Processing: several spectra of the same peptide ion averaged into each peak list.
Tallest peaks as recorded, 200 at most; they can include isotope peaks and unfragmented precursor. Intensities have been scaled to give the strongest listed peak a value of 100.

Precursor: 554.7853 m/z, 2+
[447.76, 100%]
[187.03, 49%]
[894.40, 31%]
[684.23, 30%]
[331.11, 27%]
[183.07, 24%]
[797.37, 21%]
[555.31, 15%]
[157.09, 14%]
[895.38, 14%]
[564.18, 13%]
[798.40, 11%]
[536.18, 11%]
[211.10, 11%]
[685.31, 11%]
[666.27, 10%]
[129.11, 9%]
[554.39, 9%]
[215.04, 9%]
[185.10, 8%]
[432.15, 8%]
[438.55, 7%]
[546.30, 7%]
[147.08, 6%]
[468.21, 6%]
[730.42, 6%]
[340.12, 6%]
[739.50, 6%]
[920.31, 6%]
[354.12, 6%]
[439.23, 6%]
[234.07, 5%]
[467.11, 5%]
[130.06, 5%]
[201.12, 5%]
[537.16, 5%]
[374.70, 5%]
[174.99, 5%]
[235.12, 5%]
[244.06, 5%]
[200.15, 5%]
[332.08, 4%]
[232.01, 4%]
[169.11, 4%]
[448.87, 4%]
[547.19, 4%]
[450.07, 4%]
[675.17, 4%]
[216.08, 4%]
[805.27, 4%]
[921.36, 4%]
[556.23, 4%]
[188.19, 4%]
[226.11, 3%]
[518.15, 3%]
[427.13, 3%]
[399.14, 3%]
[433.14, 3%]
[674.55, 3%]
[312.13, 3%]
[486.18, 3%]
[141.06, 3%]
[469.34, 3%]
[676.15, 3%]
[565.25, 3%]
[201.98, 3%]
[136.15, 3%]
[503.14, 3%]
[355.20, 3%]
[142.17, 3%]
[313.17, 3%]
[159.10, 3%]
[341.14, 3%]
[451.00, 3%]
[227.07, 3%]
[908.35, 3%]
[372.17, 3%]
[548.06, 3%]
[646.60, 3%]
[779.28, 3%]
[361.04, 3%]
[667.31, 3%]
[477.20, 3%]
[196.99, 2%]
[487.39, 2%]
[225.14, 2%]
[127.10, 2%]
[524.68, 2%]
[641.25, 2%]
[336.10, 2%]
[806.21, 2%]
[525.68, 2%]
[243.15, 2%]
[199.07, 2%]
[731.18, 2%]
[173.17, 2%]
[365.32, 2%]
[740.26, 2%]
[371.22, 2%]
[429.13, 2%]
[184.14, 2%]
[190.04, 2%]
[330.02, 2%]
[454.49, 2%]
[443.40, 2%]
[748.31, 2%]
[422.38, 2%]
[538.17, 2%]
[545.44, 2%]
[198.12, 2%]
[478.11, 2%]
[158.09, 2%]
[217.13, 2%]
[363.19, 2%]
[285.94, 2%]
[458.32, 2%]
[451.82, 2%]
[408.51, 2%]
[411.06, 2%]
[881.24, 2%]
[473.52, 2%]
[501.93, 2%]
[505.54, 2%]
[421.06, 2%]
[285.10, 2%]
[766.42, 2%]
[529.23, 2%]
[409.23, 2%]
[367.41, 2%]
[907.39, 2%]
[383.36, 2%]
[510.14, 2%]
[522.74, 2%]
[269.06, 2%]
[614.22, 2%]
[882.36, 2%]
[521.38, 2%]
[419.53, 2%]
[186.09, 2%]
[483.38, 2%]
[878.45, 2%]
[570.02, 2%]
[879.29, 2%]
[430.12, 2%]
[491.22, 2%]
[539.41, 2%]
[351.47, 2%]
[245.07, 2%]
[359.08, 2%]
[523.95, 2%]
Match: DVPLESHPSK
Conf.: 0.99
Calculated monoisotopic mass: 1107.5560 Da | Bond coverage: 7 of 9 | Stretches of unproven order: D1-V2, E5-S6
Interpreted peaks: 447.76 (y8^2+), 187.03 (a2), 894.40 (y8), 684.23 (y6), 331.11 (y3), 797.37 (y7), 895.38 (y8 13C), 798.40 (y7 13C), 536.18 (b5-H2O), 685.31 (y6 13C), 666.27 (y6-H2O), 129.11 (y1-H2O), 215.04 (b2), 147.08 (y1), 468.21 (y4), 234.07 (y2), 312.13 (b3), 641.25 (b6)

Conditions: Organism(s): Zea mays. Spectra were acquired by HCD fragmentation. Low-resolution MS/MS; allow 0.5 m/z on fragment masses.